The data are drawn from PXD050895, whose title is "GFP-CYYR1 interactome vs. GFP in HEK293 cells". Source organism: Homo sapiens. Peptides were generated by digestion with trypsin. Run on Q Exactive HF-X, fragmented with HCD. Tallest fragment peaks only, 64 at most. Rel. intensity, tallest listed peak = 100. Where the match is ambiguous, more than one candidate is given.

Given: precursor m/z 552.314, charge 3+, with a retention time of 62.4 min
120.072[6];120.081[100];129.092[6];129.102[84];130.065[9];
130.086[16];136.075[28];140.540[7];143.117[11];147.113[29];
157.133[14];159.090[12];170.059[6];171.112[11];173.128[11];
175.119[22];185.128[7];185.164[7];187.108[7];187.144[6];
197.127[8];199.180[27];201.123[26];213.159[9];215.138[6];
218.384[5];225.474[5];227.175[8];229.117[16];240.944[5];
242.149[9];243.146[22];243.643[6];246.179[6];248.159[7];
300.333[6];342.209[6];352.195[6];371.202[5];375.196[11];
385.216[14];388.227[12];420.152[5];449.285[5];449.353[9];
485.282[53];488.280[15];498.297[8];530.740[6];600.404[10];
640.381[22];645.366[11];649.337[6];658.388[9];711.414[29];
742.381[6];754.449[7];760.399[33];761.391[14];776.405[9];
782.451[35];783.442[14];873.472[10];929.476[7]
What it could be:
1. VVRDVAAALDFLHTK | confident
Intensity explained: 45%; Measured neutral mass: 1653.920 Da; Residues the ladder does not order: V1-A6
Matched peaks:
120.072[6] "n/a";120.081[100] "immonium F";129.092[6] "n/a";129.102[84] "y(1)-H2O";130.065[9] "n/a";
130.086[16] "y(1)-NH3";136.075[28] "n/a";140.540[7] "n/a";143.117[11] "n/a";147.113[29] "y(1)";
157.133[14] "n/a";159.090[12] "n/a";170.059[6] "n/a";171.112[11] "n/a";173.128[11] "n/a";
175.119[22] "n/a";185.128[7] "n/a";185.164[7] "n/a";187.108[7] "n/a";187.144[6] "n/a";
197.127[8] "n/a";199.180[27] "n/a";201.123[26] "n/a";213.159[9] "n/a";215.138[6] "n/a";
218.384[5] "n/a";225.474[5] "n/a";227.175[8] "n/a";229.117[16] "n/a";240.944[5] "n/a";
242.149[9] "int VAA";243.146[22] "n/a";243.643[6] "n/a";246.179[6] "n/a";248.159[7] "y(2)";
300.333[6] "n/a";342.209[6] "n/a";352.195[6] "int LHT";371.202[5] "int VRD";375.196[11] "n/a";
385.216[14] "y(3)";388.227[12] "n/a";420.152[5] "n/a";449.285[5] "n/a";449.353[9] "n/a";
485.282[53] "n/a";488.280[15] "n/a";498.297[8] "y(4)";530.740[6] "n/a";600.404[10] "n/a";
640.381[22] "b(6)";645.366[11] "y(5)";649.337[6] "n/a";658.388[9] "n/a";711.414[29] "b(7)";
742.381[6] "y(6)-H2O";754.449[7] "a(8)";760.399[33] "y(6)";761.391[14] "n/a";776.405[9] "n/a";
782.451[35] "b(8)";783.442[14] "n/a";873.472[10] "y(7)";929.476[7] "n/a"